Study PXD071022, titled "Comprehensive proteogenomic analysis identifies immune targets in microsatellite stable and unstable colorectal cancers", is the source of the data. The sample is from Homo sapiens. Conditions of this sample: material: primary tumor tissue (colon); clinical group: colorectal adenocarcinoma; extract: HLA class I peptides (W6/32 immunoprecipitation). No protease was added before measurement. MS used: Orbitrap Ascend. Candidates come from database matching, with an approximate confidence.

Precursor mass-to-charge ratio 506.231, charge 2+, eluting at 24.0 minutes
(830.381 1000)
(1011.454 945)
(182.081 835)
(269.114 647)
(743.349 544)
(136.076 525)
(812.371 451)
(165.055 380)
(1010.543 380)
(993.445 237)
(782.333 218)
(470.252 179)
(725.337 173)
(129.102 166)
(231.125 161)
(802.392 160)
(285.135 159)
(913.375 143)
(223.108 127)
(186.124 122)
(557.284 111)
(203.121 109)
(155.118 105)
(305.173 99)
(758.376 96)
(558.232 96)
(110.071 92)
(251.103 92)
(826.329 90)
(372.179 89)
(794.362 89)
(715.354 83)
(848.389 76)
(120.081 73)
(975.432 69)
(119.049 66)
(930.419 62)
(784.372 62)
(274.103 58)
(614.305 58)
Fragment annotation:
immonium H: 110.071
immonium F: 120.081
immonium Y: 136.076
y1: 182.081
b2: 186.124
y2-H2O: 251.103
y2: 269.114
int. SGE: 274.103
int. HF: 285.135
b3-H2O: 305.173
b7++: 372.179
b4: 470.252
b5: 557.284
b6: 614.305
a7: 715.354
b7-H2O: 725.337
b7: 743.349
b8-H2O: 812.371
b8: 830.381
p: 1011.454
First choice: GKHFSGESY (high)
Monoisotopic mass: 1010.4458 Da
Bonds covered: 6 of 8
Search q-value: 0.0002
Source protein: Protein MMS22-like (MMS22L, Q6ZRQ5)
Taxon: Homo sapiens
Measured neutral mass: 1010.447 Da